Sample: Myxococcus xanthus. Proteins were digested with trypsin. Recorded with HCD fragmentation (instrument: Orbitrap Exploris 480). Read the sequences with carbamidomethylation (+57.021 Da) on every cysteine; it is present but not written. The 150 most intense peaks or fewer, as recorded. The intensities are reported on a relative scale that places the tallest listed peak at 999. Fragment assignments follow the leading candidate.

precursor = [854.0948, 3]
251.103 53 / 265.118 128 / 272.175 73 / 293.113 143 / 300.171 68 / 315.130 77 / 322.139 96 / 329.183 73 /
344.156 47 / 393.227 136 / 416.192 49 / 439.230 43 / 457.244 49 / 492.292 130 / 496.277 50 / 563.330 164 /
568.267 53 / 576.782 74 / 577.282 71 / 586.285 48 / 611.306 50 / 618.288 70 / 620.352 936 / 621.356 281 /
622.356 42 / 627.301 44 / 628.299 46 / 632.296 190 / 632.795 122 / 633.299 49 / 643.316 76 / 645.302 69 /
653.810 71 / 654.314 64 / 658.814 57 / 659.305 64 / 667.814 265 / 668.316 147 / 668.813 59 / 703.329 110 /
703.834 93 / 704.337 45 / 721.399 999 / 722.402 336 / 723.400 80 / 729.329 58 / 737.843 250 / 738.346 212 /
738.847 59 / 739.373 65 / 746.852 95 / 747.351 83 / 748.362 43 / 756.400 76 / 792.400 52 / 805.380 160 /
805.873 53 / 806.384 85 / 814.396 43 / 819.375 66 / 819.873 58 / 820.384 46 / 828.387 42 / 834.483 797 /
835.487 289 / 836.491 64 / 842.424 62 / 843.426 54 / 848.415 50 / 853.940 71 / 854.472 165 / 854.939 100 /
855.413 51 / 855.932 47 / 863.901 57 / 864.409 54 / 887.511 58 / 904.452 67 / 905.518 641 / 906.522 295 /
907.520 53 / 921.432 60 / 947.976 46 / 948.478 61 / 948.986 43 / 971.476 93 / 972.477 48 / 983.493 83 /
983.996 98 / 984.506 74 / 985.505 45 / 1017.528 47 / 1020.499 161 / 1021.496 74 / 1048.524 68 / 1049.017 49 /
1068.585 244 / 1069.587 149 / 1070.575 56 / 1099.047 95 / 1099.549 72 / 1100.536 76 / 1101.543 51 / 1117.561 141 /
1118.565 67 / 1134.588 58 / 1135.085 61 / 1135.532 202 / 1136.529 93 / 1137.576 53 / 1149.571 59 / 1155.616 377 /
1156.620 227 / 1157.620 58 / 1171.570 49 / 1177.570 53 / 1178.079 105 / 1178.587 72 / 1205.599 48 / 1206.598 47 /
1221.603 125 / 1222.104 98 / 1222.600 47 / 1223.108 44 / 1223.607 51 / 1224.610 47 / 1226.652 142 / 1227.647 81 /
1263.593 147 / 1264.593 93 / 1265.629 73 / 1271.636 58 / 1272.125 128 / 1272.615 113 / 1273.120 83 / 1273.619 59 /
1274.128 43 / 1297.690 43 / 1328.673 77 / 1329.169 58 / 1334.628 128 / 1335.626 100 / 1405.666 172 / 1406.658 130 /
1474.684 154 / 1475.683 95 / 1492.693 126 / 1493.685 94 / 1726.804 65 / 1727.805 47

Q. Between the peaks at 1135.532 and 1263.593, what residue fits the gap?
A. With a residue mass of 128.059, glutamine (Q) matches the gap of 128.061.

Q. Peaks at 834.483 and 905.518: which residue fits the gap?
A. The gap is 71.035, which matches alanine (A), residue mass 71.037.

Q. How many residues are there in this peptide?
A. Its length is 23 residues.

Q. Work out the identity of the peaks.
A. 393.227 [y3 +FAR], 492.292 [y4 +V], 563.330 [y5 +A], 620.352 [y6 +G], 721.399 [y7 +T], 834.483 [y8 +L], 905.518 [y9 +A], 1068.585 [y10 +Y], 1155.616 [y11 +S], 1226.652 [y12 +A], 1297.690 [y13 +A], 1134.588 [y21²⁺], 293.113 [b2 +YE], 921.432 [b7], 1020.499 [b8 +V], 1135.532 [b9 +D], 568.267 [b9²⁺], 1263.593 [b10 +Q], 632.296 [b10²⁺], 1334.628 [b11 +A], 667.814 [b11²⁺], 1405.666 [b12 +A], 703.329 [b12²⁺], 1492.693 [b13 +S], 746.852 [b13²⁺], 828.387 [b14²⁺ +Y], 1726.804 [b15 +A], 863.901 [b15²⁺], 887.511 [y9-H2O], 658.814 [b11-H2O²⁺], 659.305 [b11-NH3²⁺], 1474.684 [b13-H2O], 737.843 [b13-H2O²⁺], 819.375 [b14-H2O²⁺], 265.118 [a2], 848.415 [p-NH3³⁺], 251.103 [internal-SY], 315.130 [internal-DQA], 322.139 [internal-ASY], 329.183 [internal-TGAV], 621.356 [y6 iso1], 622.356 [y6 iso2], 632.795 [b10²⁺ iso1], 633.299 [b10²⁺ iso2], 668.316 [b11²⁺ iso1], 668.813 [b11²⁺ iso2], 703.834 [b12²⁺ iso1], 704.337 [b12²⁺ iso2], 722.402 [y7 iso1], 723.400 [y7 iso2], 738.346 [b13-H2O²⁺ iso1], 738.847 [b13-H2O²⁺ iso2], 747.351 [b13²⁺ iso1], 819.873 [b14-H2O²⁺ iso1], 835.487 [y8 iso1], 836.491 [y8 iso2], 864.409 [b15²⁺ iso1], 906.522 [y9 iso1], 907.520 [y9 iso2], 1021.496 [b8 iso1], 1069.587 [y10 iso1], 1135.085 [y21²⁺ iso1], 1136.529 [b9 iso1], 1156.620 [y11 iso1], 1157.620 [y11 iso2], 1227.647 [y12 iso1], 1264.593 [b10 iso1], 1335.626 [b11 iso1], 1406.658 [b12 iso1], 1475.683 [b13-H2O iso1], 1493.685 [b13 iso1], 1727.805 [b15 iso1]

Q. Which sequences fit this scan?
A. YEETLREVDQAASYALTGAVFAR (99%)

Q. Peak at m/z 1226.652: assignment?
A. The peak at m/z 1226.652 is y12: the last 12 residues (ASYALTGAVFAR), charge 1+.

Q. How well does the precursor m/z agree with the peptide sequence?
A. The calculated m/z comes out at 854.0941, for an error of +0.8 ppm.